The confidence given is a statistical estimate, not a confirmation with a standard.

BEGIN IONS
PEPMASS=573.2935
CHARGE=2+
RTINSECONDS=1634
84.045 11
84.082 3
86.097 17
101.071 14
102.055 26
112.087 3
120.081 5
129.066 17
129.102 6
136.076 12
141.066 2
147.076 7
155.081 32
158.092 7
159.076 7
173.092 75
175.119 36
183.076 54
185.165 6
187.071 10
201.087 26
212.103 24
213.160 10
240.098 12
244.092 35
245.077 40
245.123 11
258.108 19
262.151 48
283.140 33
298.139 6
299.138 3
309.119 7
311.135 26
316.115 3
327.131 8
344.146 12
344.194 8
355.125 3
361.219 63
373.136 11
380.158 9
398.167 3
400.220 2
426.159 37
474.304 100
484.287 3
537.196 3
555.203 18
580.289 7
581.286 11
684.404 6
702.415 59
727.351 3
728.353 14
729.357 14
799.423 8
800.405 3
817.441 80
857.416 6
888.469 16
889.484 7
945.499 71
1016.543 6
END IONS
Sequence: EAGADEVIVSR
Probability: 0.99
Modifications: none | Monoisotopic mass: 1144.5724 Da | Mass error: +0.0 ppm | Share of listed intensity explained: 80% | Bonds covered: 9 of 10 | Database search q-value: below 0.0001 | Protein's organism: Myxococcus xanthus
Identified fragments:
474.30 → y4
817.44 → y7
173.09 → a2
945.50 → y9
361.22 → y3
702.42 → y6
183.08 → b2-H2O
262.15 → y2
245.08 → int(DE)
426.16 → b5-H2O
175.12 → y1
244.09 → int(GAD)
102.06 → a1
201.09 → b2
311.14 → b4-H2O
258.11 → b3
555.20 → b6-H2O
86.10 → imm. L/I
129.07 → int(AG)
101.07 → int(AG-CO)
240.10 → b3-H2O
344.15 → int(DEV)
373.14 → int(GADE)
245.12 → y2-NH3
84.05 → imm. E-H2O
187.07 → int(AD)
213.16 → int(VI)
799.42 → y7-H2O
344.19 → y3-NH3
158.09 → y1-NH3
159.08 → int(AD-CO)
684.40 → y6-H2O
1016.54 → y10
185.17 → int(VI-CO)
316.12 → int(ADE)
112.09 → imm. R-NH3
400.22 → y7-H2O^2+

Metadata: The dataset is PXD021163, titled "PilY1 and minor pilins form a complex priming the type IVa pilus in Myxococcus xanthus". Organism of origin: Myxococcus xanthus DK 1622. Conditions of this sample: strain: DK1622 derivative. Enzymatic digestion was performed using trypsin. MS instrument: Q Exactive.